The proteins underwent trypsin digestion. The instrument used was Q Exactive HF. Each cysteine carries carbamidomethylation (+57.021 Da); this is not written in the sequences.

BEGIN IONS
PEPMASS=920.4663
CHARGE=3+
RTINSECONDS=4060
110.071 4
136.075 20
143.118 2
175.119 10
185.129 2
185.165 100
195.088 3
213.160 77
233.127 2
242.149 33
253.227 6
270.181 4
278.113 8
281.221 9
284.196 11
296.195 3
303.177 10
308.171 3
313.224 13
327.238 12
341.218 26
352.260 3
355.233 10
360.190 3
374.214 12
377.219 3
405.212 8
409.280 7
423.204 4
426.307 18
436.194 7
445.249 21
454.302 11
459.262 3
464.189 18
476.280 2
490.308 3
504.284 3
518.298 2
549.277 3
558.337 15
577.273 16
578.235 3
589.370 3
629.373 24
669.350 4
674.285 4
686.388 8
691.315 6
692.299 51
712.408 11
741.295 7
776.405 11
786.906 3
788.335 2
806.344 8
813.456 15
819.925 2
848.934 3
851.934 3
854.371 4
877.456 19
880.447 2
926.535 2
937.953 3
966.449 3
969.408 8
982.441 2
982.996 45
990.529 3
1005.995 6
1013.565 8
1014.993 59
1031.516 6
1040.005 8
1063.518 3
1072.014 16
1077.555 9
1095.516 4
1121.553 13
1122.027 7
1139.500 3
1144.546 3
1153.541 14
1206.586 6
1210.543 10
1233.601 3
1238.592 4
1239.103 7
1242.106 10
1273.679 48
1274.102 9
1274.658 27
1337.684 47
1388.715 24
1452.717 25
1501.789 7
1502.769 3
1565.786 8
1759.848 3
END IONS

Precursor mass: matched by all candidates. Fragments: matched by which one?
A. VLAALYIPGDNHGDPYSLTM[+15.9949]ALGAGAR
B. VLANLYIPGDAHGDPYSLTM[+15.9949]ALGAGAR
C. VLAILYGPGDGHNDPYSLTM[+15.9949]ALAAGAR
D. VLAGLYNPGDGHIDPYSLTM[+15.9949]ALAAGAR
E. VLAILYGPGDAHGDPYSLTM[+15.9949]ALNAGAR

Final answer: D, VLAGLYNPGDGHIDPYSLTM[+15.9949]ALAAGAR.

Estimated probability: 99%
Fragment assignments:
175.119	y1
303.177	y3
374.214	y4
445.249	y5
558.337	y6
629.373	y7
776.405	y8
877.456	y9
990.529	y10
1077.555	y11
1337.684	y13
669.350	y13²⁺
1452.717	y14
1565.786	y15
851.934	y16²⁺
1759.848	y17
880.447	y17²⁺
937.953	y18²⁺
966.449	y19²⁺
1014.993	y20²⁺
1072.014	y21²⁺
1153.541	y22²⁺
1238.592	y24²⁺
1274.102	y25²⁺
213.160	b2
284.196	b3
341.218	b4
454.302	b5
712.408	y8-CH4SO
813.456	y9-CH4SO
926.535	y10-CH4SO
1013.565	y11-CH4SO
1273.679	y13-CH4SO
1388.715	y14-CH4SO
1501.789	y15-CH4SO
982.996	y20-CH4SO²⁺
1005.995	y20-H2O²⁺
1063.518	y21-NH3²⁺
1144.546	y22-H2O²⁺
185.165	a2
313.224	a4
426.307	a5
185.129	LA internal
195.088	GH internal
242.149	LAG internal
278.113	YN internal
308.171	GHI internal
355.233	LAGL internal
405.212	AGLY internal
464.189	PGDGH internal
577.273	PGDGHI internal
110.071	Imm-H
136.075	Imm-Y
1239.103	y24²⁺ iso1